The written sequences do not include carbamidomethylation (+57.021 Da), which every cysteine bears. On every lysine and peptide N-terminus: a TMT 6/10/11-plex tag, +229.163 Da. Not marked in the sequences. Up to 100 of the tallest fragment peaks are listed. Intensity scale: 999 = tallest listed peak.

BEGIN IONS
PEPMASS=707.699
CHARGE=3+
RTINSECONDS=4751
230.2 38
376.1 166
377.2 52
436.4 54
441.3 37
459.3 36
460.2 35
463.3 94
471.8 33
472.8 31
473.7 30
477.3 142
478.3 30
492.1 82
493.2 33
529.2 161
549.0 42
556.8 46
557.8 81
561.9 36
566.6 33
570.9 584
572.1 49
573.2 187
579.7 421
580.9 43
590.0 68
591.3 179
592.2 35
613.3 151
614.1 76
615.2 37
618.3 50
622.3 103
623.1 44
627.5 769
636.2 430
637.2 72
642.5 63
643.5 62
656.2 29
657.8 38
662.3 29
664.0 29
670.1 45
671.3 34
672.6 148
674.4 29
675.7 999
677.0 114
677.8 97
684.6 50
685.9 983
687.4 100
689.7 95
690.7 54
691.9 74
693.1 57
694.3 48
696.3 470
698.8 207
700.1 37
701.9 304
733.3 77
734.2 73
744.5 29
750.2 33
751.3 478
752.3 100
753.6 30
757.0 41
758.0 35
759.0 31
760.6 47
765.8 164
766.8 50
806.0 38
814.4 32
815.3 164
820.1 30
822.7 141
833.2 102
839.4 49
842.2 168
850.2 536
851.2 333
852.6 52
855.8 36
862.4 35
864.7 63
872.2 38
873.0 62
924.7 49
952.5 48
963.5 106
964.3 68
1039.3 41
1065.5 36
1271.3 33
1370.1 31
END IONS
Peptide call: FN[Deamidated]AHGDANTIVCNTK
Certainty: 95%
Modified residues: deamidation on N2
Bond coverage: 7 of 14
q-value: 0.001
From protein: Galectin-1 (Lgals1, P16045)
Protein's organism: Mus musculus
Neutral mass: 2120.075 Da
Residues the ladder does not order: F1-N2, A3-N8, T14-K15
Peaks accounted for: 376.1 -> y1 or y4++, 463.3 -> b7-H2O++, 477.3 -> y2, 478.3 -> y2 isotope, 492.1 -> b2, 493.2 -> b2 isotope, 529.2 -> b8++, 570.9 -> b9-H2O++, 579.7 -> b9++, 591.3 -> y3, 592.2 -> y3 isotope, 627.5 -> b10-H2O++, 636.2 -> b10++, 677.0 -> b11-H2O++, 685.9 -> b11++, 701.9 -> p-H2O+++, 733.3 -> y4-H2O, 751.3 -> y4, 752.3 -> y4 isotope, 765.8 -> b12++, 815.3 -> y13++, 822.7 -> b13++, 850.2 -> y5, 851.2 -> y5 isotope, 963.5 -> y6, 964.3 -> y6 isotope

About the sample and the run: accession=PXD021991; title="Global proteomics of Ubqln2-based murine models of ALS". The study covers Homo sapiens and Mus musculus. Experimental condition: material: hippocampus; tmt channels: Ubqln2 knockout and wild type littermates mixed; method: TMT10-plex SPS-MS3, Orbitrap Fusion; fraction: 5. The proteins had been digested by trypsin. Precursor fragmentation: CID. Fragment m/z values are accurate only to about 0.5.